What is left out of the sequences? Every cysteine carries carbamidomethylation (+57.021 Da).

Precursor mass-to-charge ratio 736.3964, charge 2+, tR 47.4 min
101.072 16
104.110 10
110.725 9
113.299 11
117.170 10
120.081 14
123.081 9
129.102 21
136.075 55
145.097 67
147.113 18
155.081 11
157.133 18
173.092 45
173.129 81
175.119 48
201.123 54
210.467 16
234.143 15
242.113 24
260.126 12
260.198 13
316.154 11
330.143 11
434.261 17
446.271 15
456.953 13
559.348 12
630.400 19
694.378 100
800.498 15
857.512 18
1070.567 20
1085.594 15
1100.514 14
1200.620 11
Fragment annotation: y1 at 175.119, y6 at 630.400, y9 at 857.512, a2 at 157.133, y4 at 446.271, y11 at 1085.594, y8 at 800.498, y5 at 559.348, y12 at 1200.620
Candidates, best first:
* ALSDNNGGLAITVAR 99%
Elemental formula: C61H106N20O22 | Monoisotopic mass: 1470.7791 Da | Precursor mass error: -0.5 ppm | Precursor neutral mass: 1470.778 Da | Order not fixed by the main ion series: A1-S3, G8-L9, T12-A14

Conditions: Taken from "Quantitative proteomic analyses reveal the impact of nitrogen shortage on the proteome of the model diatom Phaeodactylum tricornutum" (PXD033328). Derived from Phaeodactylum tricornutum. Experimental condition: strain: Pt1 CCMP2561; material: cells; time: 7 days. Peptides were generated by digestion with trypsin. Instrument = Q Exactive HF; fragmentation = HCD.